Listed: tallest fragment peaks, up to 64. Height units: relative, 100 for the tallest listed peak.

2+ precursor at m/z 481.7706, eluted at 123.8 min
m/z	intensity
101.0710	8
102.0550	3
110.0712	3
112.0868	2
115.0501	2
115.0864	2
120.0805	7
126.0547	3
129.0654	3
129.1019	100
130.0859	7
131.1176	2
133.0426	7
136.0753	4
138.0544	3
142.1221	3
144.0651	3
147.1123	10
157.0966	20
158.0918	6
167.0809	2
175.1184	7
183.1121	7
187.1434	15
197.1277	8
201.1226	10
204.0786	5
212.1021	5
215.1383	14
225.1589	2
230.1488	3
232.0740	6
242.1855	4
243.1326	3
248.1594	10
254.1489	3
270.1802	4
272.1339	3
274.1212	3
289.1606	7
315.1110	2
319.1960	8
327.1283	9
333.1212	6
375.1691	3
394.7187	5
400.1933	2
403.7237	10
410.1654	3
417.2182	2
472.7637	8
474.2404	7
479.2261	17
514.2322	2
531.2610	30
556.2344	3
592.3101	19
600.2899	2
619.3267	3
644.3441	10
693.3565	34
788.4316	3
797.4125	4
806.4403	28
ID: GVLTIC(+57.02)ATK (confidence 99%)
Modified residues: carbamidomethylation on C6; Formula: C41H75N11O13S; Mass error: -0.0 ppm; Share of listed intensity explained: 68%; Bond coverage: 7 of 8; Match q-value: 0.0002; Observed mass: 961.527 Da; Residues the ladder does not order: G1-V2
Assignments: {"129.1019": "a2", "693.3565": "y6", "806.4403": "y7", "157.0966": "b2", "592.3101": "y5", "479.2261": "y4", "187.1434": "internal LT-CO", "215.1383": "internal LT", "248.1594": "y2", "147.1123": "y1", "403.7237": "y7++", "644.3441": "b6", "472.7637": "precursor-H2O++", "319.1960": "y3", "197.1277": "internal LT-H2O", "133.0426": "C(cam) immonium", "130.0859": "y1-NH3", "333.1212": "internal C(+57.02)AT", "232.0740": "internal C(+57.02)A", "394.7187": "y7-H2O++", "204.0786": "internal C(+57.02)A-CO", "270.1802": "b3", "242.1855": "a3", "788.4316": "y7-H2O", "375.1691": "internal TIC(+57.02)", "230.1488": "y2-H2O", "274.1212": "internal IC(+57.02)", "315.1110": "internal C(+57.02)AT-H2O"}
Likely also present: LKPNDTQLGGQGGR (3+, m/z 480.92): y1 175.1184, y3 289.1606, y4 417.2182, y5 474.2404, y6 531.2610, b7 797.4125

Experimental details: Organism(s): Brugia malayi. Peptides were produced with trypsin as the protease. What were the spectra measured on? Q Exactive.